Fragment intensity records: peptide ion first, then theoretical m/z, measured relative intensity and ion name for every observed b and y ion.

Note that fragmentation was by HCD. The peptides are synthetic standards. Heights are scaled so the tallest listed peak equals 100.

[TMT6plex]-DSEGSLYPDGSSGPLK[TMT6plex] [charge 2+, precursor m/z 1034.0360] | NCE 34
345.197/22.0 <b1>,
376.276/34.0 <y1>,
432.229/7.0 <b2>,
561.272/23.0 <b3>,
586.413/24.0 <y3>,
618.293/11.0 <b4>,
643.434/21.0 <y4>,
705.325/31.0 <b5>,
730.466/16.0 <y5>,
818.409/72.0 <b6>,
874.520/88.0 <y7>,
981.473/90.0 <b7>,
1086.599/100.0 <y9>,
1193.552/46.0 <b9>,
1249.663/24.0 <y10>

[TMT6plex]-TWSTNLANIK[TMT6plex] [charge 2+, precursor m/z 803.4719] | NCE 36
331.218/83.0 <b1>,
376.276/100.0 <y1>,
489.360/37.0 <y2>,
517.297/49.0 <b2>,
603.403/62.0 <y3>,
604.329/37.0 <b3>,
674.440/77.0 <y4>,
705.377/32.0 <b4>,
787.524/33.0 <y5>,
819.420/85.0 <b5>,
901.567/31.0 <y6>,
932.504/70.0 <b6>,
1002.615/31.0 <y7>,
1003.541/60.0 <b7>,
1089.646/51.0 <y8>,
1117.584/68.0 <b8>,
1230.668/32.0 <b9>,
1275.726/35.0 <y9>

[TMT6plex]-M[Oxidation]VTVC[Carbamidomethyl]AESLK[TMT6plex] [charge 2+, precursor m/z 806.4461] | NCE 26
376.276/88.0 <y1>,
377.206/70.0 <b1>,
476.274/67.0 <b2>,
489.360/12.0 <y2>,
576.392/70.0 <y3>,
577.322/35.0 <b3>,
676.390/63.0 <b4>,
705.434/17.0 <y4>,
776.472/21.0 <y5>,
836.421/16.0 <b5>,
936.502/100.0 <y6>,
1035.571/55.0 <y7>,
1036.500/56.0 <b7>,
1136.618/72.0 <y8>,
1235.687/63.0 <y9>,
1236.617/40.0 <b9>

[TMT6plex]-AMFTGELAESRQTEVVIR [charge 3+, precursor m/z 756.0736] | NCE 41
175.119/100.0 <y1>,
288.203/13.0 <y2>,
301.207/43.0 <b1>,
387.271/13.0 <y3>,
432.248/39.0 <b2>,
486.340/30.0 <y4>,
500.799/3.0 <y8^2>,
544.315/41.0 <y9^2>,
579.316/26.0 <b3>,
615.382/10.0 <y5>,
644.354/4.0 <y11^2>,
680.364/20.0 <b4>,
700.896/15.0 <y12^2>,
711.866/5.0 <b11^2>,
716.430/17.0 <y6>,
737.385/29.0 <b5>,
844.489/21.0 <y7>,
866.428/64.0 <b6>,
890.940/45.0 <b14^2>,
917.987/6.0 <y16^2>,
940.475/16.0 <b15^2>,
979.512/13.0 <b7>,
990.009/8.0 <b16^2>,
1046.551/6.0 <b17^2>,
1050.549/8.0 <b8>,
1179.592/4.0 <b9>

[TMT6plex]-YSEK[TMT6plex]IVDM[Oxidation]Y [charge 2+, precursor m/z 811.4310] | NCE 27
393.234/5.0 <b1>,
444.144/1.0 <y3>,
480.266/1.0 <b2>,
483.787/3.0 <b4^2>,
540.329/8.0 <b5^2>,
589.863/18.0 <b6^2>,
609.308/3.0 <b3>,
647.376/100.0 <b7^2>,
720.894/12.0 <b8^2>,
966.566/2.0 <b4>,
1013.554/2.0 <y6>,
1079.650/2.0 <b5>,
1142.596/1.0 <y7>,
1178.719/2.0 <b6>,
1229.629/4.0 <y8>,
1293.745/2.0 <b7>